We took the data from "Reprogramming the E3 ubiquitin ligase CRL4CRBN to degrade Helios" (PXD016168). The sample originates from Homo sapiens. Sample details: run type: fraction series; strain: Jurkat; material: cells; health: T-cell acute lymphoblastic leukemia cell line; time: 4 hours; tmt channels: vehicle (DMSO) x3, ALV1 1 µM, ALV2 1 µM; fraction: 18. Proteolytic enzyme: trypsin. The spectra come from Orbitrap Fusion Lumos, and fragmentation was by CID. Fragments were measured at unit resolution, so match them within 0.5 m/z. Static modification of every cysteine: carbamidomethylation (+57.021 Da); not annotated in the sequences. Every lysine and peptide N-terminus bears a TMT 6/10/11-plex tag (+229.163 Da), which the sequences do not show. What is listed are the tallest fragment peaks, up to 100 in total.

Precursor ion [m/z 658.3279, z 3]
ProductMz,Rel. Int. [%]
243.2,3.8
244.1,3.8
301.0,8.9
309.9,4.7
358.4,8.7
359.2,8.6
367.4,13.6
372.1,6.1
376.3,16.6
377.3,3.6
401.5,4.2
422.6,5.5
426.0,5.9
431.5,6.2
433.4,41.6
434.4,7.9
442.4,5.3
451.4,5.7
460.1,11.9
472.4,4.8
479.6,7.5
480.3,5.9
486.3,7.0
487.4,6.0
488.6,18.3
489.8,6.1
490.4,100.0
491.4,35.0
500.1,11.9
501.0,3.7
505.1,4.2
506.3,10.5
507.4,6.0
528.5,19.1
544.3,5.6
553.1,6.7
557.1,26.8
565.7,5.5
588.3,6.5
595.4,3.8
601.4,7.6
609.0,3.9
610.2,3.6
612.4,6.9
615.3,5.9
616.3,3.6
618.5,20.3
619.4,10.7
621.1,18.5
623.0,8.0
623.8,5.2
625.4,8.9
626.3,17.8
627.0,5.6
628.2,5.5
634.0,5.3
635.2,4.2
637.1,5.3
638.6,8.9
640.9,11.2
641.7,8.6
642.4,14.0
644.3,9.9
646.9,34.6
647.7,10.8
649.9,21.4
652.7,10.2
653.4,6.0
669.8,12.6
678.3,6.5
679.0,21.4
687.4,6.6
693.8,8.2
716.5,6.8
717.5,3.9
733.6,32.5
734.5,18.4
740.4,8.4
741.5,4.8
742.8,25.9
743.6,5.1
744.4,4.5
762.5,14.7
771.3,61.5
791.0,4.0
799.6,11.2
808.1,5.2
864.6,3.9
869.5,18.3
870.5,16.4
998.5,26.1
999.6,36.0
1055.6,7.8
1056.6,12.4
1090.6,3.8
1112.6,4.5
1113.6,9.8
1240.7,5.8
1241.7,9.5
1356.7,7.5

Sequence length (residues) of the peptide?
14 amino acid residues.

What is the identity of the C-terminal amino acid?
K, that is, lysine.

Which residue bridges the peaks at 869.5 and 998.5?
Taking the difference yields 129.0, in agreement with glutamate (E), residue mass 129.0.

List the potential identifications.
EFFSEEGGQDQGGK
Conf.: 99%
Also possible: n/a

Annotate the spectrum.
  358.4 y1-H2O
  367.4 y5++
  376.3 y1
  377.3 y1 13C
  433.4 y2
  434.4 y2 13C
  460.1 y7++
  472.4 y3-H2O
  488.6 y8++
  490.4 y3
  491.4 y3 13C
  506.3 b2
  528.5 b7++
  557.1 b8++
  601.4 y4-NH3
  618.5 y4
  619.4 y4 13C
  621.1 b9++
  625.4 a3
  652.7 p-H2O+++
  653.4 b3
  716.5 y5-NH3
  717.5 y5-NH3 13C
  733.6 y5 or b11-H2O++
  740.4 b4
  741.5 b4 13C
  742.8 b11++
  799.6 b13++
  808.1 y13++
  869.5 b5
  998.5 b6
  1055.6 b7
  1112.6 b8
  1240.7 b9

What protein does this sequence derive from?
ER degradation-enhancing alpha-mannosidase-like protein 1 (EDEM1, Q92611), residues 597 to 610.